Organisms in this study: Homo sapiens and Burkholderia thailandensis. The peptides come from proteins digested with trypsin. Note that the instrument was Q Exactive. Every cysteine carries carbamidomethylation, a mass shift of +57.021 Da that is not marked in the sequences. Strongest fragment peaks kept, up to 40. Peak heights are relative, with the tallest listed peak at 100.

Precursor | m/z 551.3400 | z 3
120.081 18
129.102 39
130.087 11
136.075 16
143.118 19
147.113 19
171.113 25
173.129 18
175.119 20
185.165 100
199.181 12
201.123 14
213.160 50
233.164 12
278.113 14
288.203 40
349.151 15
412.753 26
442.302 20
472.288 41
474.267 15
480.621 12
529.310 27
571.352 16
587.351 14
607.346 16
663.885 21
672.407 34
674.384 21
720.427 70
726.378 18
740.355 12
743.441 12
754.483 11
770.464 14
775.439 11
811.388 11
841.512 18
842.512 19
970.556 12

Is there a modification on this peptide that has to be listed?
No reportable modification.

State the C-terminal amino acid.
Lysine (K).

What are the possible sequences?
LVLLDKESPSKPVVK
Confidence: very strong, 99%

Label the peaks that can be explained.
129.102 y1-H2O, 130.087 y1-NH3, 147.113 y1, 173.129 y3(2+), 185.165 a2, 213.160 b2, 442.302 y4, 480.621 y13(3+), 607.346 y11(2+), 663.885 y12(2+), 720.427 y13(2+), 754.483 y7, 841.512 y8, 842.512 y8 iso1, 970.556 y9